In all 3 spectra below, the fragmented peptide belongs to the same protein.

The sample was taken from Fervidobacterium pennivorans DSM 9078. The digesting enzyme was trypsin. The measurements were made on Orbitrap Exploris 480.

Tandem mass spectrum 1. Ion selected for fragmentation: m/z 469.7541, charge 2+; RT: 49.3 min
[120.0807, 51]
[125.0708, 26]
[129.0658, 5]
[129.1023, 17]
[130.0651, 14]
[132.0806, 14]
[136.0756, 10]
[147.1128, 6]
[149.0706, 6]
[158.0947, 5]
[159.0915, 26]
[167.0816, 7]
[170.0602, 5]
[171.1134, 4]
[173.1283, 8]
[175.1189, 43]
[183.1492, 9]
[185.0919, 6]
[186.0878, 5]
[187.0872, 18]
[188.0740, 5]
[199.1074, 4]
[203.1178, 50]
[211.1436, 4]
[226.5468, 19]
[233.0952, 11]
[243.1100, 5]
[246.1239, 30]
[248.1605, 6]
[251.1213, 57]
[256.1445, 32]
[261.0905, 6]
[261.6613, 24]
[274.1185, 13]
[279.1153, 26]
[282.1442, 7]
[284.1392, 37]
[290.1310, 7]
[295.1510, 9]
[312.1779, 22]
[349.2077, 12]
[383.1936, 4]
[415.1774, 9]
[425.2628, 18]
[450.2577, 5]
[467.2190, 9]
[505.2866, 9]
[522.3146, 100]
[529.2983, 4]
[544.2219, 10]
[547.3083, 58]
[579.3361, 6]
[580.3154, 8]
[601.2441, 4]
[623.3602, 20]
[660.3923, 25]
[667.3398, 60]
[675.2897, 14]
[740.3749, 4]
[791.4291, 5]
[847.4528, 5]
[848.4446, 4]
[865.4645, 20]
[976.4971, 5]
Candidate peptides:
* FMIPTTTK, probability 99%
Fragment assignments: Imm-F = 120.0807 | y_1-H2O+ = 129.1023 | y_1+ = 147.1128 | y_2+ = 248.1605 | a_2+ = 251.1213 | b_2+ = 279.1153 | y_3+ = 349.2077 | y_4+ = 450.2577 | y_5-H2O+ = 529.2983 | y_5+ = 547.3083 | y_6+ = 660.3923 | y_7+ = 791.4291

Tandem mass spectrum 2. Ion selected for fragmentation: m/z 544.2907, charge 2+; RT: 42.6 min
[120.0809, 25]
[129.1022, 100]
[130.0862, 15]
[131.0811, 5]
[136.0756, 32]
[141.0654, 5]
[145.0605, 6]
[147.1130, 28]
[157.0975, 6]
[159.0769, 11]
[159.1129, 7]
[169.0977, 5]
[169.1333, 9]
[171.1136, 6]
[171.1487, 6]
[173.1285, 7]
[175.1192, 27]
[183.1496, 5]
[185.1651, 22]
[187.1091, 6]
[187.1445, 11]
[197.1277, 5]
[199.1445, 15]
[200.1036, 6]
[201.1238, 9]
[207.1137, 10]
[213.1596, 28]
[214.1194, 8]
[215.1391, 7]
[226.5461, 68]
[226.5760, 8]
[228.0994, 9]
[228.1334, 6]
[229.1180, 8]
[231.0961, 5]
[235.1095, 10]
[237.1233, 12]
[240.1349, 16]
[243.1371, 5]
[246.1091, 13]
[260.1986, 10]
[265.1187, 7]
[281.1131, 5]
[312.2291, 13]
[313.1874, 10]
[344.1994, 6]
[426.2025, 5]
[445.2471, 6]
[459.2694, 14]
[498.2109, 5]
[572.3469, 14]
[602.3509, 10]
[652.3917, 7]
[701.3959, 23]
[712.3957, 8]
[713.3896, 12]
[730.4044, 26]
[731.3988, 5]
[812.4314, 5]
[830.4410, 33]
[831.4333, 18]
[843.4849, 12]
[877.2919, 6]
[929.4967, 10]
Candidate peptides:
* ASVEEIGNIR, probability 99%
Fragment assignments: a_2+ = 131.0811 | b_2-H2O+ = 141.0654 | b_2+ = 159.0769 | y_1+ = 175.1192 | b_3-H2O+ = 240.1349 | y_4+ = 459.2694 | y_5+ = 572.3469 | y_6+ = 701.3959 | y_7-H2O+ = 812.4314 | y_7+ = 830.4410 | y_8+ = 929.4967

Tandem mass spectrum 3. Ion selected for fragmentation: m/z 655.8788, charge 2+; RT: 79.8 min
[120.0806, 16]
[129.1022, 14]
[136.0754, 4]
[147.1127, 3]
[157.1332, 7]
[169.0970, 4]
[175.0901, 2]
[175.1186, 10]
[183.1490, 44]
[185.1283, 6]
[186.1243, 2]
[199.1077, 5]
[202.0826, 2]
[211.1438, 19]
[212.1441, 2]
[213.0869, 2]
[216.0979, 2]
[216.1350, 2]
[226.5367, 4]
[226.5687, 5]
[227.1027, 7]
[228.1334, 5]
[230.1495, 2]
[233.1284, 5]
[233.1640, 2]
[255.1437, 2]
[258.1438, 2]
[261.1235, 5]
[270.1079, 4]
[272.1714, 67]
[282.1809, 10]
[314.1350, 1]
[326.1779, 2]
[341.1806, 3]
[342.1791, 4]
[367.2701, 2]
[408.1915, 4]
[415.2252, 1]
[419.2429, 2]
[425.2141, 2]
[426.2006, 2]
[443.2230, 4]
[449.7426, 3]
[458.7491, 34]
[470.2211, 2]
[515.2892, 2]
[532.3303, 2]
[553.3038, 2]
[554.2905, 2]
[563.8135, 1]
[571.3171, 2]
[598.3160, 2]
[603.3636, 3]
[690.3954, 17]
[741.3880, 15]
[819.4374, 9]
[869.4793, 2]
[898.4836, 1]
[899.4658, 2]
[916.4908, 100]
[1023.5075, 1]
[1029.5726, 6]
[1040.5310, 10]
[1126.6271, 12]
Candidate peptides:
* LAPLPESALMLR, probability 99%
Fragment assignments: a_2+ = 157.1332 | internal AP = 169.0970 | y_1+ = 175.1186 | internal PL-CO = 183.1490 | b_2+ = 185.1283 | internal PE-CO = 199.1077 | internal PL = 211.1438 | internal PE = 227.1027 | b_3+ = 282.1809 | internal PES = 314.1350 | y_3+ = 419.2429 | y_8-H2O++ = 449.7426 | y_8++ = 458.7491 | y_9++ = 515.2892 | y_4+ = 532.3303 | y_10++ = 563.8135 | y_5+ = 603.3636 | y_6+ = 690.3954 | y_7+ = 819.4374 | y_8-H2O+ = 898.4836 | y_8-NH3+ = 899.4658 | y_8+ = 916.4908 | y_9+ = 1029.5726 | y_10+ = 1126.6271

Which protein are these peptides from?
Methyl-accepting chemotaxis protein (Ferpe_1352, H9UD36).

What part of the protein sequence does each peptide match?
LAPLPESALMLR (109-120), FMIPTTTK (156-163), ASVEEIGNIR (543-552).

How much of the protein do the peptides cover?
5%, that is 30 of 574 residues.